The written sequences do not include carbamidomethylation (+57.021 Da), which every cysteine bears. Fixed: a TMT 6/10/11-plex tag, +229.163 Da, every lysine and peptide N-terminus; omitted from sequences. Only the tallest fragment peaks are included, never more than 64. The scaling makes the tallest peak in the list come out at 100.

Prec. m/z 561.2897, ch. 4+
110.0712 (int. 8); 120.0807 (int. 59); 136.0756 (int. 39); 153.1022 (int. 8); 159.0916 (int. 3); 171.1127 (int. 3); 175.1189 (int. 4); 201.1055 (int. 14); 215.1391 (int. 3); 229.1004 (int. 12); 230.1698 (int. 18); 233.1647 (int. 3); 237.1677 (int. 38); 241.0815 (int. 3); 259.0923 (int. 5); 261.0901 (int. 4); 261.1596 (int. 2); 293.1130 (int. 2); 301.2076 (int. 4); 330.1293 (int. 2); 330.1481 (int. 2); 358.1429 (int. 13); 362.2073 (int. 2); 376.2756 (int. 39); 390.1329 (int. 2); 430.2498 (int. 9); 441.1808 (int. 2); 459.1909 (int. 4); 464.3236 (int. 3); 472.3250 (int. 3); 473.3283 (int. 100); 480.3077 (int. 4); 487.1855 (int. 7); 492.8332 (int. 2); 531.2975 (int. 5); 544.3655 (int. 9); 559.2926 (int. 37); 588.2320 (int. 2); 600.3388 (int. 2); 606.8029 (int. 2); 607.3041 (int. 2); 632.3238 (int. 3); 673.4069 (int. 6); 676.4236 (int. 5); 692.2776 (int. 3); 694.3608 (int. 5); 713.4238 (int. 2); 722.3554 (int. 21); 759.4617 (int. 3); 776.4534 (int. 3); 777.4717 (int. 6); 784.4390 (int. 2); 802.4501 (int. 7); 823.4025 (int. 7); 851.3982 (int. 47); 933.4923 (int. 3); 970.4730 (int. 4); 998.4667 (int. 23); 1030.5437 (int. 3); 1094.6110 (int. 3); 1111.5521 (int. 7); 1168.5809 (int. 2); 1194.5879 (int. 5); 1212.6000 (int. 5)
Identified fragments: 473.3283: y2+, 120.0807: immonium F, 851.3982: b5+, 136.0756: immonium Y, 376.2756: y1+, 237.1677: y2++, 559.2926: b3+, 998.4667: b6+, 722.3554: b4+, 230.1698: cleaved tag, 201.1055: int PM-CO, 358.1429: int PME, 229.1004: int PM, 430.2498: b2+, 544.3655: y3+, 802.4501: y5+, 1111.5521: b7+, 487.1855: int PMEE, 823.4025: a5+, 673.4069: y4+, 1194.5879: b8-H2O+, 531.2975: a3+, 259.0923: int EE, 694.3608: a4+, 1212.6000: b8+, 459.1909: int TPME, 970.4730: a6+, 301.2076: b1+, 261.0901: int ME, 233.1647: int FL-CO, 1030.5437: y7+, 241.0815: int EE-H2O, 933.4923: y6+, 215.1391: int LT, 784.4390: y5-H2O+, 330.1293: int EEA, 330.1481: int TPM, 362.2073: int FLT, 390.1329: int MEE, 261.1596: int FL, 293.1130: int EY
Ranking: {"AEEYEFLTPMEEAPK": "99%"}
Modifications: only the fixed ones
Molecular formula: C96[13C]8H158N18[15N]2O32S
Calculated mass: 2241.1281 Da
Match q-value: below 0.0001
Protein match: Rho GDP-dissociation inhibitor 1 (Arhgdia, Q99PT1)
Organism: Mus musculus

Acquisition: Source organism: Mus musculus. Experimental condition: strain: C57BL/6N; sex: male and female mixed in TMT set. The digesting enzyme was trypsin. Note that the data were acquired on Orbitrap Exploris 240 with HCD fragmentation.